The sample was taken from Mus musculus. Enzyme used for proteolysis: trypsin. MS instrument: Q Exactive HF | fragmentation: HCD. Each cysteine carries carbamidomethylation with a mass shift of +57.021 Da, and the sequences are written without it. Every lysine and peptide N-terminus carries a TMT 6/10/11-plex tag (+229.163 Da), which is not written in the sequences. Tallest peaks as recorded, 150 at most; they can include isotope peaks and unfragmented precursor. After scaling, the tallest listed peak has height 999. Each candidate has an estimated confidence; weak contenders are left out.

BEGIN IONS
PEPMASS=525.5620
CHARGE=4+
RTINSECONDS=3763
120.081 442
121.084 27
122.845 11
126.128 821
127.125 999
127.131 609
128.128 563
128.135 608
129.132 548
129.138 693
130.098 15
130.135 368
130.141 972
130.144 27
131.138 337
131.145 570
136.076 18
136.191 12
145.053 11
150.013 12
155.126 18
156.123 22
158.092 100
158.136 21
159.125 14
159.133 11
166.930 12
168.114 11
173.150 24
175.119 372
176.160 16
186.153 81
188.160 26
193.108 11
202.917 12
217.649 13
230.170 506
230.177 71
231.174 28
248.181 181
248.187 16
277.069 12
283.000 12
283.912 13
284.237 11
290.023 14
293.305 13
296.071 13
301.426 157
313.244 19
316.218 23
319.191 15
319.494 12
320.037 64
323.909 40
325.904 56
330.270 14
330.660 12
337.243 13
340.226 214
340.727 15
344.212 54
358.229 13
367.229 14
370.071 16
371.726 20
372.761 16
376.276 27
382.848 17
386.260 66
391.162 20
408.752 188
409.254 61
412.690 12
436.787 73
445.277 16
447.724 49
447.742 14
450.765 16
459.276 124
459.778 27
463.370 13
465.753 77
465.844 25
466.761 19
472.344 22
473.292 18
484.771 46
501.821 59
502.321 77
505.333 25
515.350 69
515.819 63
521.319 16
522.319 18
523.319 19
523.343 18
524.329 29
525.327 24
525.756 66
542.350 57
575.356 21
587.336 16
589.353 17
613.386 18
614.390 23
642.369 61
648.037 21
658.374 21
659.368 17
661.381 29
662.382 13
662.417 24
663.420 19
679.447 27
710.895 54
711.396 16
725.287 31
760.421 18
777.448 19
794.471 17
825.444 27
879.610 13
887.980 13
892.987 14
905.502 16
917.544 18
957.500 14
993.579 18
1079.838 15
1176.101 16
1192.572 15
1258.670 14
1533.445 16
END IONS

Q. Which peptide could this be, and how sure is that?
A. NKDTLFQDFKR
Assignment confidence: confident, 99%

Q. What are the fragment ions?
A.
m/z 127.125: reporter ion
m/z 130.141: reporter ion
m/z 126.128: reporter ion
m/z 129.138: reporter ion
m/z 127.131: reporter ion
m/z 128.135: reporter ion
m/z 131.145: reporter ion
m/z 128.128: reporter ion
m/z 129.132: reporter ion
m/z 230.170: intact tag
m/z 120.081: imm F
m/z 175.119: y1
m/z 130.135: reporter ion
m/z 131.138: reporter ion
m/z 340.226: y3²⁺
m/z 408.752: b3²⁺
m/z 459.276: b4²⁺
m/z 158.092: y1-NH3
m/z 515.350: y2-NH3
m/z 515.819: b5²⁺
m/z 409.254: b3²⁺ M+1
m/z 642.369: y8²⁺
m/z 344.212: b1
m/z 710.895: b8²⁺
m/z 231.174: intact tag M+1
m/z 679.447: y3
m/z 121.084: imm F M+1
m/z 130.144: reporter ion
m/z 459.778: b4²⁺ M+1
m/z 505.333: internal FK
m/z 662.417: y3-NH3
m/z 316.218: a1
m/z 391.162: internal FQD
m/z 777.448: y4-NH3
m/z 663.420: y3-NH3 M+1
m/z 917.544: b4
m/z 473.292: internal KD
m/z 794.471: y4
m/z 589.353: b6²⁺
m/z 905.502: y5-NH3
m/z 711.396: b8²⁺ M+1
m/z 450.765: b4-NH3²⁺
m/z 340.727: y3²⁺ M+1

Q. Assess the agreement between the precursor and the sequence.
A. The calculated value is m/z 525.5609, and the resulting error is +2.2 ppm.

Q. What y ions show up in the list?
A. y1, y3, y4 and y8.

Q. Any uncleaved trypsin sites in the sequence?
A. Yes: after K2 and K10 (2 in all).

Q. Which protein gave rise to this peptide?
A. Unconventional myosin-Id (Myo1d, Q5SYD0), residues 523 to 533.